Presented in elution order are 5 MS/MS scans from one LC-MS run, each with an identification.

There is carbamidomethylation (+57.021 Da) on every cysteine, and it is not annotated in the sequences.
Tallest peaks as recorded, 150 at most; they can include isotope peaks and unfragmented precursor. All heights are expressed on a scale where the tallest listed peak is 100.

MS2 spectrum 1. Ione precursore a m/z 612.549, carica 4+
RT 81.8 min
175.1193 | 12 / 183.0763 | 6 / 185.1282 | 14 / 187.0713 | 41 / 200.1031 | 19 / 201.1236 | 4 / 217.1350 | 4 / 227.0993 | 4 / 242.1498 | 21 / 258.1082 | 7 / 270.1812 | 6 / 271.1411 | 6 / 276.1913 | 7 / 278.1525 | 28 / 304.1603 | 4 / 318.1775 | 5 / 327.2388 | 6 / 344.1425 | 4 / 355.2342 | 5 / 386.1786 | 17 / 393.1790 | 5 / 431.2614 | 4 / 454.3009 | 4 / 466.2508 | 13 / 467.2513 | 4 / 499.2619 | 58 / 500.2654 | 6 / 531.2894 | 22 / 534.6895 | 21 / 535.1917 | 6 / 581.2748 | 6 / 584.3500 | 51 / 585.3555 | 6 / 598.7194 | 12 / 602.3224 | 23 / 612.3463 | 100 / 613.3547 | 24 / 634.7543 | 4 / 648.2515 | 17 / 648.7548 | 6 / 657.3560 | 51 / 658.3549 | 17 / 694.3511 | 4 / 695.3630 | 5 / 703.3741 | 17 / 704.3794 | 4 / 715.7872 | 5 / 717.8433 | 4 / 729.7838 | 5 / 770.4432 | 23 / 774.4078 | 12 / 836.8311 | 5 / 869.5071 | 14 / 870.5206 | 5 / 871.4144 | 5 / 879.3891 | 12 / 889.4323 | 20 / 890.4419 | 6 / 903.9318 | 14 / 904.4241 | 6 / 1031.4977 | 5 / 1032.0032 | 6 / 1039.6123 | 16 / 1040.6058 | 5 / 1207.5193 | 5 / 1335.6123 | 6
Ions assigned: y2 +MK = 278.1525 | y3 +D = 393.1790 | y8 = 879.3891 | y11 +AQE = 1207.5193 | y12 +K = 1335.6123 | y16(2+) = 903.9318 | y19(2+) +AAL = 1031.4977 | b2 +DA = 187.0713 | b3 +A = 258.1082 | y19(2+) M+1 = 1032.0032
Peptide call: DAAQAALDDLKKAQESGNLDDMK, 0.90
PTMs: none | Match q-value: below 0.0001

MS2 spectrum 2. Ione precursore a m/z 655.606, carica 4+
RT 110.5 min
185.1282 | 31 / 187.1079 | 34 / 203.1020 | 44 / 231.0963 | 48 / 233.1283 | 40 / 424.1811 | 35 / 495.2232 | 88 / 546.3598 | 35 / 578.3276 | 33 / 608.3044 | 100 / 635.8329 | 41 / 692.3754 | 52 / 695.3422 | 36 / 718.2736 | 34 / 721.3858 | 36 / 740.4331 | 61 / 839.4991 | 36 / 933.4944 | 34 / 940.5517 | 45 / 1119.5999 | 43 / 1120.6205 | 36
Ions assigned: y5 = 546.3598 | y7 +GH = 740.4331 | y8 +V = 839.4991 | y9 +T = 940.5517 | y11(2+) +NT = 578.3276 | y12(2+) +D = 635.8329 | y13(2+) +L = 692.3754 | b2 +VS = 187.1079 | int. PYY = 424.1811 | int. PYYA = 495.2232 | int. PYYAL = 608.3044 | int. PYYALL = 721.3858
Peptide call: VSPYYALLTEVLDNTTVGHGKLTK, 0.90
PTMs: none | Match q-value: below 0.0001

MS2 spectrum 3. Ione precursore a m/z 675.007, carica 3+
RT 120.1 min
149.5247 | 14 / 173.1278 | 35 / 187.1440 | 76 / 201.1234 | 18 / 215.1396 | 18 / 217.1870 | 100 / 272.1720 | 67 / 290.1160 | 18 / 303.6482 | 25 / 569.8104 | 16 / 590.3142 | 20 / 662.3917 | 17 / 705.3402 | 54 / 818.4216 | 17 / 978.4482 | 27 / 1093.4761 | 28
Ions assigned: y5 = 590.3142 | y6 +D = 705.3402 | y7 +I = 818.4216 | y8 +C = 978.4482 | y9 +D = 1093.4761 | b2 +TI = 215.1396 | a2 = 187.1440 | int. IS-CO = 173.1278 | int. IS = 201.1234 | int. TMG = 290.1160
Peptide call: TITMGISLLDCIDSNIEK, 0.90
PTMs: only the fixed ones | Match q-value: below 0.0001

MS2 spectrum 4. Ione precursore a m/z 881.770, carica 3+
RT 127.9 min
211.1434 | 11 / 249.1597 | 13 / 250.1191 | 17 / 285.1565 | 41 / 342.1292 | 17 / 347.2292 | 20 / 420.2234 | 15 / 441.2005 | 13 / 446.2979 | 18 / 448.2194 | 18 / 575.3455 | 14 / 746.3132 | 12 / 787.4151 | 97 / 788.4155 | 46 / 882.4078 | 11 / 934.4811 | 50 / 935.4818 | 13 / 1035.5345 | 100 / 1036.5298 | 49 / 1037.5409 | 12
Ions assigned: y3 +SIK = 347.2292 | y4 +V = 446.2979 | y5 +E = 575.3455 | y7 +PD = 787.4151 | y8 +F = 934.4811 | y9 +T = 1035.5345 | b3 +AVN = 285.1565 | b4 +Y = 448.2194 | b6-NH3 = 746.3132 | a4 = 420.2234 | int. PL = 211.1434 | int. PDE = 342.1292 | int. PDEV = 441.2005 | y7 M+1 = 788.4155 | y8 M+1 = 935.4818 | y9 M+1 = 1036.5298 | y9 M+2 = 1037.5409
Peptide call: AVNYWEPLSFSNSITFPDEVSIK, 0.90
PTMs: none | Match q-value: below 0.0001

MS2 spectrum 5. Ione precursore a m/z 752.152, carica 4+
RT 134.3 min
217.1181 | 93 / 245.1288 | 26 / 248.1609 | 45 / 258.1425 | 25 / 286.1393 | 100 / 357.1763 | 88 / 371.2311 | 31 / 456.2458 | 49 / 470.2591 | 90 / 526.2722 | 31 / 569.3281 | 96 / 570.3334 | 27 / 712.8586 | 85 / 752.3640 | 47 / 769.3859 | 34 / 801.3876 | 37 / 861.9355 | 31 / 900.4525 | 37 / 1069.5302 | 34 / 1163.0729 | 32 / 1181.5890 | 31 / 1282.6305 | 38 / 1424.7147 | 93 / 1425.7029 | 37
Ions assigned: y2 +TK = 248.1609 | y4 +MF = 526.2722 | y6 +KD = 769.3859 | y10 = 1181.5890 | y11 +T = 1282.6305 | y13 +AA = 1424.7147 | y13(2+) = 712.8586 | y16(2+) +AQV = 861.9355 | b3 +GDI = 286.1393 | b5 +IA = 470.2591 | b6 +V = 569.3281 | a3 = 258.1425 | int. PF = 245.1288 | b6 M+1 = 570.3334
Peptide call: GDIIAVLPFGNSVAQVAATGQNIKDMFTK, 0.90
PTMs: none | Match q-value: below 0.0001

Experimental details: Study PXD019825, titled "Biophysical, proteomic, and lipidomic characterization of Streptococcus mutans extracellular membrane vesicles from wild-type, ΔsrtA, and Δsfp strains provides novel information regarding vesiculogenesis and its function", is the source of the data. Sample organism: Streptococcus mutans serotype C. Conditions of this sample: material: cytoplasmic membrane; medium: Terleckyj defined medium; genotype: sfp deletion. Enzyme used for proteolysis: trypsin. Instrument | Q Exactive HF.